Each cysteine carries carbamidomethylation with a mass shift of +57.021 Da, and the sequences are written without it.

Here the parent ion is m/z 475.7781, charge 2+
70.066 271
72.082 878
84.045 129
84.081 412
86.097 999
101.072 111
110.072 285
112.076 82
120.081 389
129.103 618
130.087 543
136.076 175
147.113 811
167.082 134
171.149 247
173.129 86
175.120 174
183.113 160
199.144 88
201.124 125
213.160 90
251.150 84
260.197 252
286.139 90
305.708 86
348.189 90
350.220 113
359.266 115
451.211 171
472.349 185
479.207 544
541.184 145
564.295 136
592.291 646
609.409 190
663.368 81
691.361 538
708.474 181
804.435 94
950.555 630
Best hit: [-17.0265]-QMVHLVIK - very high
Modifications: cyclisation to pyroglutamate on the N-terminus | Molecular formula: C44H75N11O10S | Monoisotopic mass: 949.5419 Da | Precursor error: -0.3 ppm | Share of listed intensity explained: 78% | Backbone bonds with an ion: 6 of 7 | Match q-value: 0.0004 | From protein: Coatomer subunit gamma (SMACR_05435, A0A8S8ZPL8) | Protein's organism: Sordaria macrospora | Precursor neutral mass: 949.542 Da | Residues the ladder does not order: Q1-M2
Ions assigned: 86.097 imm. L/I | 72.082 imm. V | 147.113 y1 | 592.291 b5 | 950.555 precursor | 129.103 y1-H2O | 479.207 b4 | 130.087 y1-NH3 | 691.361 b6 | 84.081 imm. K-NH3 | 110.072 imm. H | 260.197 y2 | 609.409 y5 | 472.349 y4 | 708.474 y6 | 451.211 a4 | 564.295 a5 | 84.045 a1 | 359.266 y3 | 350.220 internal VHL | 101.072 imm. Q | 213.160 internal LV | 251.150 internal HL | 663.368 a6

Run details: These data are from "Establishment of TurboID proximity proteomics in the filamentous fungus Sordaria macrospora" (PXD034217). Sampled organism(s): Sordaria macrospora. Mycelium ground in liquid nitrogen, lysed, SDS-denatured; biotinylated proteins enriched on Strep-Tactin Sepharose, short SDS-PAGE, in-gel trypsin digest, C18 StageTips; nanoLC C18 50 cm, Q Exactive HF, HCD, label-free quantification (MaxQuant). Conditions of this sample: material: mycelium; medium: Sordaria Westergaard's medium with 50 nM biotin and 40 mg/L arginine; time: 4 days growth; treatment: biotin boost 10 µM, 30 min; extract: biotin affinity purification (Strep-Tactin). Proteolysis: trypsin. Which instrument? Q Exactive HF. Multiply charged fragments may be listed at their singly charged m/z, since the data were charge-deconvoluted.